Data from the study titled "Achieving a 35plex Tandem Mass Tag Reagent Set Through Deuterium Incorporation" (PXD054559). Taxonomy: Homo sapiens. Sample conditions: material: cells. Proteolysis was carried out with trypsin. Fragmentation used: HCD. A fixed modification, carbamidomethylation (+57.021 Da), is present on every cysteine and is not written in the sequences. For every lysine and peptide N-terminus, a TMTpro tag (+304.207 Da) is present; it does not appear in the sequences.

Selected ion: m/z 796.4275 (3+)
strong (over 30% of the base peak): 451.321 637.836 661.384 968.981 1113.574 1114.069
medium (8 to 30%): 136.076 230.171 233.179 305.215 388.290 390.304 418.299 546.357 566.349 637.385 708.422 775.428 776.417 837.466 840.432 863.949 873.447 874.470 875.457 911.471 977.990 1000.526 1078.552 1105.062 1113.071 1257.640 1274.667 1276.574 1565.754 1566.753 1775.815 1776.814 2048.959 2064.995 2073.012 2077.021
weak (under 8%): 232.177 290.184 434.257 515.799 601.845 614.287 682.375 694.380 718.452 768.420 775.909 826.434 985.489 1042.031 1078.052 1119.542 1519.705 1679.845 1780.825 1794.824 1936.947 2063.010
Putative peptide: LQDNVREDLYEAADK
Confidence: 0.99
Modified residues: only the fixed ones
Precursor error: -0.8 ppm
Matched intensity: 49%
Backbone bonds with an ion: 12 of 14
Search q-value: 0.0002
Protein match: Prostaglandin E synthase 2 (PTGES2, Q9H7Z7)
Location: 299-313
Stretches of unproven order: V5-R6, E7-D8
Matched peaks:
  451.321 y1
  637.836 b8²⁺
  661.384 b3
  968.981 b14²⁺
  708.422 y4
  418.299 b1
  863.949 y12²⁺
  305.215 whole tag
  637.385 y3
  566.349 y2
  840.432 b11²⁺
  775.428 b4
  837.466 y5
  1274.667 b8
  136.076 immonium Y
  1000.526 y6
  390.304 a1
  546.357 b2
  1257.640 b8-NH3
  776.417 b10²⁺ isotope
  911.471 b13²⁺
  1679.845 b11
  985.489 y14²⁺
  775.909 b10²⁺
  1936.947 b14
  515.799 b6²⁺
  694.380 b9²⁺